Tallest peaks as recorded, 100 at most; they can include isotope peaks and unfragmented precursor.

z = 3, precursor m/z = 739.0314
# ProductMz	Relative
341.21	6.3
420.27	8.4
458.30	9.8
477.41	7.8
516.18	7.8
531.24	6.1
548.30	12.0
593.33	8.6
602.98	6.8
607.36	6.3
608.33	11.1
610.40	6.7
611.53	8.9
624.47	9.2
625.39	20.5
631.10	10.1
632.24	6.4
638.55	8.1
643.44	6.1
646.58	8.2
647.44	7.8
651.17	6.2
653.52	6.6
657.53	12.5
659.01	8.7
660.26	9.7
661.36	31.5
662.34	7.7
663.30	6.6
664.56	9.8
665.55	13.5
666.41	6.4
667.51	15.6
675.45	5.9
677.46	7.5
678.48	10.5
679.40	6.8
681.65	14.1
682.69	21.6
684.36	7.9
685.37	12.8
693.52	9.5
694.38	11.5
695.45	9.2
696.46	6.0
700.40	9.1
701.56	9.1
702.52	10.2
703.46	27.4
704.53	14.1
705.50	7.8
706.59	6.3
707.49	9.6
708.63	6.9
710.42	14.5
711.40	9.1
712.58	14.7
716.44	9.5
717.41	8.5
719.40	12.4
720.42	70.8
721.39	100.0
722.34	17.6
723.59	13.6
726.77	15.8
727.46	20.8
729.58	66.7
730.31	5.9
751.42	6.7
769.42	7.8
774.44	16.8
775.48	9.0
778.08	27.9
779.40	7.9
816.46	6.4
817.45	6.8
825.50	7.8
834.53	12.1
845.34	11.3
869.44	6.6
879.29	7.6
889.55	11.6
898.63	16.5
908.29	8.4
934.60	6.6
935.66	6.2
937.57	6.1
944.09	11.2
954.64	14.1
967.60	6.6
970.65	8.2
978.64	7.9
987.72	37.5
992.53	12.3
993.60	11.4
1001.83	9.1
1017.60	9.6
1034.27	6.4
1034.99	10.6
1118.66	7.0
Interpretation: LQSGTHC[Propionamide]LWTDQLLQGSEK
Certainty: about even
Marked peaks: 420.27: y4 | 531.24: y5-NH3 | 548.30: y5 | 607.36: b6-NH3 | 643.44: y6-H2O | 657.53: b11++ | 661.36: y6 | 662.34: y6 13C | 721.39: b12++ | 774.44: y7 | 775.48: y7 13C | 778.08: b13++ | 834.53: b14++ | 898.63: b15++ | 944.09: y16++ | 970.65: b17++ | 987.72: y17++ | 1017.60: y9 | 1034.99: b18++ | 1118.66: y10

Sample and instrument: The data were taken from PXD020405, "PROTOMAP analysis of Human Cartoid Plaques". The biological source of the sample is Homo sapiens. 100 µg protein extract separated on 10% SDS-PAGE; each lane cut into 22 bands, in-gel trypsin digestion; label-free LC-MS/MS on LTQ or LTQ Orbitrap Velos. The sample: material: carotid atherosclerotic plaque tissue; clinical group: carotid atherosclerosis; method: SDS-PAGE in-gel tryptic digest, label-free LC-MS/MS; fraction: gel band 4. For digestion, trypsin was used. Fragmentation by CID. Fragment m/z values are accurate only to about 0.5.